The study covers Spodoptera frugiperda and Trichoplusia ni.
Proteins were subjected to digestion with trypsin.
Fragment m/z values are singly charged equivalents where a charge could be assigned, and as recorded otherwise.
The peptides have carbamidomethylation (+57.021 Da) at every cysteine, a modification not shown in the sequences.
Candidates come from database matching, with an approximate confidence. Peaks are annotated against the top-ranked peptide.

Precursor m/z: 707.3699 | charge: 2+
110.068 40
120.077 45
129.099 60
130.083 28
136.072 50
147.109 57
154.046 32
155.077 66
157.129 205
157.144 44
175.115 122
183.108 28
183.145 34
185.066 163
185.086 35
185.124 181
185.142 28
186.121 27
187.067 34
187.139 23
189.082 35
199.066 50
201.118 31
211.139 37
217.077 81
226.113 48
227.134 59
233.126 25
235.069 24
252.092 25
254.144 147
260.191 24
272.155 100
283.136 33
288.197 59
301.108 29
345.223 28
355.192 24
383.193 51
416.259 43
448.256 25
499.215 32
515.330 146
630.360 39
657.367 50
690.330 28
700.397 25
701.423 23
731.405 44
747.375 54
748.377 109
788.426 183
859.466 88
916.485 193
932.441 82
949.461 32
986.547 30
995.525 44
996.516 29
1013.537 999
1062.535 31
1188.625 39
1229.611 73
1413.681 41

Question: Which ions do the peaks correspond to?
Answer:
ion	m/z
y3	345.223
y4	416.259
y5	515.330
y6	630.360
y7	731.405
y8	788.426
y9	859.466
y10	916.485
y11	1013.537
y13	1229.611
y11-18	995.525
y11-17	996.516
b4-18	383.193
int(PGAGTD)	499.215

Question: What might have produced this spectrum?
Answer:
1. ALSEPGAGTDVAGIR | 0.99